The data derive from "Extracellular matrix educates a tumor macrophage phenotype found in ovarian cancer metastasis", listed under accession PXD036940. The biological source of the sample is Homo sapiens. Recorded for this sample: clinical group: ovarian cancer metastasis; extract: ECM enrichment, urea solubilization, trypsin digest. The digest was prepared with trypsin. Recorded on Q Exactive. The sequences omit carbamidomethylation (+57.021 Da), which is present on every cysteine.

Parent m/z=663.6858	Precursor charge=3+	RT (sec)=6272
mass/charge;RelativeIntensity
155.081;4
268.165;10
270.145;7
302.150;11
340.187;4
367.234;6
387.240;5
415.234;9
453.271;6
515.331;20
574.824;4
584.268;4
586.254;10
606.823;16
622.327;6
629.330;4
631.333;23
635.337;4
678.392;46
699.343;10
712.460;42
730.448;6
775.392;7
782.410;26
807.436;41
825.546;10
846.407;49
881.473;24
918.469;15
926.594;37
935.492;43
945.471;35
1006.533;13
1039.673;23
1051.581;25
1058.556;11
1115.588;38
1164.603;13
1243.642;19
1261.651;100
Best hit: VDVPGFLPGTAQEYGGIIR
ID confidence: fairly high
Modifications: none
Mass error: -0.6 ppm
Explained intensity: 48%
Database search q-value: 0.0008
From protein: Propionyl-CoA carboxylase beta chain, mitochondrial (PCCB, P05166)
Position in protein: 392-410
Species: Homo sapiens
Peptide ends: one end was not made by the enzyme
Identified fragments:
155.081,int(PG)
268.165,int(LPG)
302.150,int(PGF)
415.234,int(PGFL)
515.331,y5+
584.268,int(PGTAQE)
622.327,y12-H2O++
631.333,y12++
678.392,y6+
807.436,y7+
918.469,y8-NH3+
935.492,y8+
1006.533,y9+
1164.603,y11+
1243.642,y12-H2O+
1261.651,y12+